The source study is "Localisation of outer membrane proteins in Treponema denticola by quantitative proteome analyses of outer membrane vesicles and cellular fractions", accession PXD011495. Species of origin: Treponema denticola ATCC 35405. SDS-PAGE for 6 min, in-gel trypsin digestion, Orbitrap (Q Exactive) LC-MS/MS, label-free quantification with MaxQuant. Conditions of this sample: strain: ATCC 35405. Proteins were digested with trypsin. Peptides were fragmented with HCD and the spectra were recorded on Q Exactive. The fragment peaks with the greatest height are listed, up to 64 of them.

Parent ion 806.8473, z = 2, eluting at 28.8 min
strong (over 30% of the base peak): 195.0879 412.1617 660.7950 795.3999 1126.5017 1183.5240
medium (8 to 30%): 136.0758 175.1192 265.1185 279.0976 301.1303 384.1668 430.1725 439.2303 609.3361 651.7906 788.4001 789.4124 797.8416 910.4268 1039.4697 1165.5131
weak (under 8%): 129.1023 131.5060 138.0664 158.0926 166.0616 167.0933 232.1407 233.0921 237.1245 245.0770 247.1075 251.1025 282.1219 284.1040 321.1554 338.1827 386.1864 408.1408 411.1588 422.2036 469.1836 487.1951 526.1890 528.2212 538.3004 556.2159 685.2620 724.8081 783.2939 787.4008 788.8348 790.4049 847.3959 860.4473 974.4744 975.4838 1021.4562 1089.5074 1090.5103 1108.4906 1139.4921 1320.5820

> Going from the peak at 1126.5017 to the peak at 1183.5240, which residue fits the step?
The match is glycine (G): gap 57.0223, residue mass 57.0215.

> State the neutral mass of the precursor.
The expression (m/z − 1.00728) × 2 evaluates to 1611.680 Da.

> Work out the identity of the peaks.
- y1, 175.1192
- y2, 338.1827
- y3, 439.2303
- y4, 538.3004
- y5, 609.3361
- y7, 795.3999
- y8, 910.4268
- y9, 1039.4697
- y10, 1126.5017
- y11, 1183.5240
- y12, 1320.5820
- y12²⁺, 660.7950
- b3, 430.1725
- b4, 487.1951
- y1-NH3, 158.0926
- y2-NH3, 321.1554
- y3-NH3, 422.2036
- y9-H2O, 1021.4562
- y10-H2O, 1108.4906
- y11-H2O, 1165.5131
- y12-H2O²⁺, 651.7906
- b3-H2O, 412.1617
- b4-H2O, 469.1836
- b5-H2O, 556.2159
- b6-H2O, 685.2620
- a2, 265.1185
- parent-H2O²⁺, 797.8416
- int. HG-CO, 167.0933
- int. HG, 195.0879
- int. ED, 245.0770
- int. HGS, 282.1219
- int. YH, 301.1303
- Imm-Y, 136.0758

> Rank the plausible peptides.
1. EYHGSEDGEAVTYR | 99%